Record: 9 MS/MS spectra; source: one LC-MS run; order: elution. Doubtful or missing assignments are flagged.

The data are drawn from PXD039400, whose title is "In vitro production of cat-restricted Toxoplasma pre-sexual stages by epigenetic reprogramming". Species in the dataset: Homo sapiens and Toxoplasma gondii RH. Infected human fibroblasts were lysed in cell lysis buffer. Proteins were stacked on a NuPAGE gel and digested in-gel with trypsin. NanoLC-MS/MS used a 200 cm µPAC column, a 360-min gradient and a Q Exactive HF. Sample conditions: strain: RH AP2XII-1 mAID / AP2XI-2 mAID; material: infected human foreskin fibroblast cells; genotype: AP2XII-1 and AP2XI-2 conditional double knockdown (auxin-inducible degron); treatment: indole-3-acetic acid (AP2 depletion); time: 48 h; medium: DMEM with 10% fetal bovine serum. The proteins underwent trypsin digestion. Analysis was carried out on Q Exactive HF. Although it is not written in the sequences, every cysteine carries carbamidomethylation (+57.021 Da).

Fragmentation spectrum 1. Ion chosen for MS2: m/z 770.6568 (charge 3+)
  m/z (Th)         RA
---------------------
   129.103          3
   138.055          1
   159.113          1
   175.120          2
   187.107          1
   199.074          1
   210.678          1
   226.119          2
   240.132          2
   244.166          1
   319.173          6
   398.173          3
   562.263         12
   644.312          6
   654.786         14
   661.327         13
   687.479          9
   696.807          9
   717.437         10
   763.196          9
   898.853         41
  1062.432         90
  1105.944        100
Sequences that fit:
#1 VSGGNVCEDRETDDDVGADGSR [fairly high, 90%]
Interpreted peaks:
y1 +R: 175.120
y3 +GS: 319.173
y6 +GAD: 562.263
y7 +V: 661.327
y13++: 696.807
y16++ +CED: 898.853
y20++: 1062.432
y21++ +S: 1105.944
b2 +VS: 187.107
y7-NH3: 644.312
b3-H2O: 226.119
b5-NH3: 398.173
a2: 159.113

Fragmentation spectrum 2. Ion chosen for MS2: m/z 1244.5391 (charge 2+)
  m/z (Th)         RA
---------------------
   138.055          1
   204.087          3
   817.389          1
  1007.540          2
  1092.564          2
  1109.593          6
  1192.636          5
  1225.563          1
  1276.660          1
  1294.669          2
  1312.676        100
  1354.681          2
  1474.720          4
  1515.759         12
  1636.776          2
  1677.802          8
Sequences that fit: no peptide assigned

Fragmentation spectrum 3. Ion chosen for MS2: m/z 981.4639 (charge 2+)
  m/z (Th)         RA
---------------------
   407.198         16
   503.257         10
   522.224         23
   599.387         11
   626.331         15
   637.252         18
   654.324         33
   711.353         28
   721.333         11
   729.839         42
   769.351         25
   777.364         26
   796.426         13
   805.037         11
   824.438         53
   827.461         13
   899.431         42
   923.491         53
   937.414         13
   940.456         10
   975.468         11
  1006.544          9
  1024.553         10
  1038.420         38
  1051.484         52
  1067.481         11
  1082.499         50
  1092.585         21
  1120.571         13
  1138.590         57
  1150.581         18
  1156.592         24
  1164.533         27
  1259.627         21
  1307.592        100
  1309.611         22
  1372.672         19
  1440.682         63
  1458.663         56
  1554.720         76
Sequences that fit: unidentified
Some peaks fit a peptide that may have been co-isolated: YPIEHGIITNWDDMEK/2 at m/z 980.96, with y3 407.198, y4 522.224, y5 637.252, y8 1038.420, b10 1138.590, y12 1458.663, b13 1554.720

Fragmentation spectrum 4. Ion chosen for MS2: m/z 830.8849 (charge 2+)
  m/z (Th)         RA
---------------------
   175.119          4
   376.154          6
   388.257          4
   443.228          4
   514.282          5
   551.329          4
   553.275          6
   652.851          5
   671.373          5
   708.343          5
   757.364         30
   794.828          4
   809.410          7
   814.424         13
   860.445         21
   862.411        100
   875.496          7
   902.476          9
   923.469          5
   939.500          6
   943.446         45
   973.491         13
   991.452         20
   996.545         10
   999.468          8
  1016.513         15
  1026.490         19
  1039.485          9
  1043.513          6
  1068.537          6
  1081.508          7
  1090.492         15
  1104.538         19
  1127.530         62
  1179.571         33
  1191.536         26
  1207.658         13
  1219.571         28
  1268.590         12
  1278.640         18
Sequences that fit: not identified

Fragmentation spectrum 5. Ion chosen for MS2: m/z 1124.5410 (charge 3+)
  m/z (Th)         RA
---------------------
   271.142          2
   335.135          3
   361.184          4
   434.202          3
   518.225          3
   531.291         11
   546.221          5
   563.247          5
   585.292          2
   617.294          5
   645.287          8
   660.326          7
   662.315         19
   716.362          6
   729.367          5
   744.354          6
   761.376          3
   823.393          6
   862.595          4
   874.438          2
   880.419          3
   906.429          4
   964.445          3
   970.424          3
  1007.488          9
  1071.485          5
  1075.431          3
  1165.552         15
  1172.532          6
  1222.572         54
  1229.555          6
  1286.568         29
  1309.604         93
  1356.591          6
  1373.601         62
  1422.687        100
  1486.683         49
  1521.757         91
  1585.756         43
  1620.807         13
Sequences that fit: not identified
Some peaks fit a peptide that may have been co-isolated: DLYGNVVLSGGTTM(+15.99)YEGIGER/2 at m/z 1124.03, with y3 361.184, y5 531.291, b5 563.247, b6 662.315, y7 823.393, y8 970.424, y9 1071.485, y10 1172.532, y12 1286.568, y13 1373.601, y14 1486.683, y15 1585.756

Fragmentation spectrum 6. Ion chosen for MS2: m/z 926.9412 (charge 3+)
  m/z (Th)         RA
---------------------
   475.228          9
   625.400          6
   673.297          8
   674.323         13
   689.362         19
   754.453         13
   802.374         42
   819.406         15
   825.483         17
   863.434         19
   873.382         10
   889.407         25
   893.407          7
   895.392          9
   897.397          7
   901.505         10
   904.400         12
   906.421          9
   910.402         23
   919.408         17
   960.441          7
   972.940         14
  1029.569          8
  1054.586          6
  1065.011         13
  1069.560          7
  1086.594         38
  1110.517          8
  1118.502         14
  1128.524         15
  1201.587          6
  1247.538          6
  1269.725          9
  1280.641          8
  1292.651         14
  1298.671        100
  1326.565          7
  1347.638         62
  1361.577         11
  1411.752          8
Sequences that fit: no peptide assigned

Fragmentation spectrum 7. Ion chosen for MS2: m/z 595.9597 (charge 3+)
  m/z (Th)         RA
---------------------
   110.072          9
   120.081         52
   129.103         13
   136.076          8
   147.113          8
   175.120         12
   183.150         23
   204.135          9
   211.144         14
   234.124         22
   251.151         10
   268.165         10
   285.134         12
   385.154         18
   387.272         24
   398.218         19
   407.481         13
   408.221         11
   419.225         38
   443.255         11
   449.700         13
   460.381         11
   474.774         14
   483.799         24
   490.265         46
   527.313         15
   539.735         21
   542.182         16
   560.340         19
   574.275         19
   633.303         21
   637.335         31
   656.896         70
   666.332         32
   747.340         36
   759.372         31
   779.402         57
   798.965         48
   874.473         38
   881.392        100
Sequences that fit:
#1 NFFLHFVDEFASQGK [fairly high, 90%]
Interpreted peaks:
y1 +K: 147.113
y2 +G: 204.135
y4 +SQ: 419.225
y5 +A: 490.265
y6 +F: 637.335
y8 +DE: 881.392
y1-H2O: 129.103
a2: 234.124
int. FLH: 398.218
imm H: 110.072
imm F: 120.081

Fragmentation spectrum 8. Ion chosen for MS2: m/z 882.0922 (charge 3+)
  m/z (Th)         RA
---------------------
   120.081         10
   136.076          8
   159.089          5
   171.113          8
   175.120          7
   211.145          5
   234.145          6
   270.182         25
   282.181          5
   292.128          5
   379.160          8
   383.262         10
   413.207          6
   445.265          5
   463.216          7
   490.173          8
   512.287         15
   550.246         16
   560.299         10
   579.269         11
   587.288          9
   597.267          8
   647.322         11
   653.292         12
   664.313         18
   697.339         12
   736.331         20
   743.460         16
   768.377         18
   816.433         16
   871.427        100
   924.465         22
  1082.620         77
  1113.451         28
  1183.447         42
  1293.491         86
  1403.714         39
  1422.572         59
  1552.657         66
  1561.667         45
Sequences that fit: unassigned

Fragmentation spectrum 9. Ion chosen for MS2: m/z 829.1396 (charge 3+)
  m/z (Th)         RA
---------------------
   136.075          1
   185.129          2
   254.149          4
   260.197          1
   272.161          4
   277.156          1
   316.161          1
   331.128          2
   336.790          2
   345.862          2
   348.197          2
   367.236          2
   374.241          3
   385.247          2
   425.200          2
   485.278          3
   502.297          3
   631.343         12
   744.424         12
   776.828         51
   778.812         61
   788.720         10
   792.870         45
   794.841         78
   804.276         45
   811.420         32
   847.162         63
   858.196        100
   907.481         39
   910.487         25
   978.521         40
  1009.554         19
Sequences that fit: no peptide assigned
Some peaks fit a peptide that may have been co-isolated: LASLPPLSTVTDVVLAYIEQNLK/3 at m/z 828.81, with b2 185.129, y2 260.197, b3 272.161, y3 374.241, b4 385.247, y4 502.297, y5 631.343, y6 744.424, y8 978.521